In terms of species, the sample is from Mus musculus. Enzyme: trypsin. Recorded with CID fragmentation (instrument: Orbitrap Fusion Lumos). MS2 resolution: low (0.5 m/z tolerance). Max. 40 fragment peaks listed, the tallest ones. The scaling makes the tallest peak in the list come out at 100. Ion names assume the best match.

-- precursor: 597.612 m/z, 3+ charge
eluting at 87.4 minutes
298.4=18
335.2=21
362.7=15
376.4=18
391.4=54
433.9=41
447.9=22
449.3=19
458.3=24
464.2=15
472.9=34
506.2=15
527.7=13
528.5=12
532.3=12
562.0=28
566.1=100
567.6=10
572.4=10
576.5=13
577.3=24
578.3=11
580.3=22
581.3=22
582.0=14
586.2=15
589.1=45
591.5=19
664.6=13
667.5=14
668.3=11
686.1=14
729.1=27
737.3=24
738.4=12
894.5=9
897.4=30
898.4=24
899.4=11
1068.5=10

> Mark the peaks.
ion	m/z
b3²⁺	298.4
y2	335.2
b4²⁺	362.7
b5²⁺	391.4
b6²⁺	447.9
y6²⁺	449.3
b2	458.3
y3	464.2
b7²⁺	527.7
y4	577.3
y4 M+1	578.3
b9²⁺	664.6
y10²⁺	667.5
b10²⁺	729.1
y5	737.3
y5 M+1	738.4
b6	894.5
y6	897.4

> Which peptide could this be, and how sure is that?
(tmt)-LDHEGIC(cam)C(cam)IEC(cam)R (prob. 0.99)

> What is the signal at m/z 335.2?
The ion at m/z 335.2 is y2, corresponding to the last 2 residues (CR), charge 1+.

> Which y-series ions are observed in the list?
y2, y3, y4, y5, y6 and y10.

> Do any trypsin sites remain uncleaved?
No missed cleavages.